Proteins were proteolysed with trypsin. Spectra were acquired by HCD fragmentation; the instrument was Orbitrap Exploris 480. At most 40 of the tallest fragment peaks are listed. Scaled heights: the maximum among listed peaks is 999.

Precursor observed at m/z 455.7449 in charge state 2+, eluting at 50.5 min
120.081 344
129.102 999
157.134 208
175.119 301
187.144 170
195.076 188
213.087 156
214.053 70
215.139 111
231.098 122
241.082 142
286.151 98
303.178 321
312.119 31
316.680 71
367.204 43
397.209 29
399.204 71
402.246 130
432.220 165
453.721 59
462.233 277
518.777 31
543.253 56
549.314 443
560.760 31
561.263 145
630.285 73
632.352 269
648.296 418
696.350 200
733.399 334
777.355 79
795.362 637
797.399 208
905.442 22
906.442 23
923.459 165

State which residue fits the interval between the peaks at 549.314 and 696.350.
The difference is 147.036, which corresponds to methionine (M) with oxidation, residue mass 147.035.

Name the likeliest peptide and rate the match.
ITM[Oxidation]FVQR (99%)

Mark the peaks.
| m/z | ion |
|---|---|
| 120.081 | Imm-F |
| 175.119 | y1 |
| 187.144 | a2 |
| 215.139 | b2 |
| 286.151 | y2-NH3 |
| 303.178 | y2 |
| 367.204 | y6-CH4SO²⁺ |
| 399.204 | y6²⁺ |
| 402.246 | y3 |
| 549.314 | y4 |
| 632.352 | y5-CH4SO |
| 696.350 | y5 |
| 733.399 | y6-CH4SO |
| 797.399 | y6 |

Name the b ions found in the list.
b2.

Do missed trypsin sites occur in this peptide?
Missed sites: 0.